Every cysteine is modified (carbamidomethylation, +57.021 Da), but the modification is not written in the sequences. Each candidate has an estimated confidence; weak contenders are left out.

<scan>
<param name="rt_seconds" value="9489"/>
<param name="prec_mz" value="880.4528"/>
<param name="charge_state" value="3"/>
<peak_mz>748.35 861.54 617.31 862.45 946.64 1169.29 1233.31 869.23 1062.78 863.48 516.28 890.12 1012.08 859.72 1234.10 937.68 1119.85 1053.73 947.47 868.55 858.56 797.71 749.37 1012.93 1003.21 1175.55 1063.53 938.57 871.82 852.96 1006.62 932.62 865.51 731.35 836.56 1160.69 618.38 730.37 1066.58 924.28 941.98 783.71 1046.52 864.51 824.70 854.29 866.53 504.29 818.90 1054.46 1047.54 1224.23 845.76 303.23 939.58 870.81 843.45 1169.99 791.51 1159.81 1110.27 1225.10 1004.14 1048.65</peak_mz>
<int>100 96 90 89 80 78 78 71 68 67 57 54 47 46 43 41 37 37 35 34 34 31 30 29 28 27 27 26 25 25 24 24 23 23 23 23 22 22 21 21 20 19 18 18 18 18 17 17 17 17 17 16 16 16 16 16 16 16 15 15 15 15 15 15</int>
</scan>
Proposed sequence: KDIDGLFNYALTLENAIMTNVQR, near certain, 99%
Molecular formula: C116H187N31O37S; Calculated monoisotopic mass: 2638.3425 Da; Mass error: -2.2 ppm; Intensity explained: 58%; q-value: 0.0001; Neutral mass: 2638.337 Da
Fragment ions: y2 (303.23); y4 (516.28); y5 (617.31); y5 isotope (618.38); y6-18 (730.37); y6-17 (731.35); y6 (748.35); y6 isotope (749.37); b14^2 (797.71); y7-18 (843.45); b15^2 (854.29); y7 (861.54); y15^2 (869.23); b16^2 (890.12); y8 (932.62); b17-18^2 (937.68); b17^2 (946.64); b18-18^2 (1003.21); b18^2 (1012.08); y9 (1046.52); b19-18^2 (1053.73); b19^2 (1062.78); b9 (1066.58); b20^2 (1119.85); b21^2 (1169.29); y10 (1175.55); b22-18^2 (1224.23); b22^2 (1233.31)

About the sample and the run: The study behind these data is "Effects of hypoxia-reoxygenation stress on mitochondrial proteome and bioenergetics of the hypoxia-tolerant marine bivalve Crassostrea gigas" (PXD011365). Species of origin: Magallana gigas. Sample conditions: material: gill mitochondria; extract: phosphoprotein-enriched mitochondrial proteins. Proteolysis: trypsin. Tandem mass spectra were obtained by CID. MS2 resolution: low (0.5 m/z tolerance).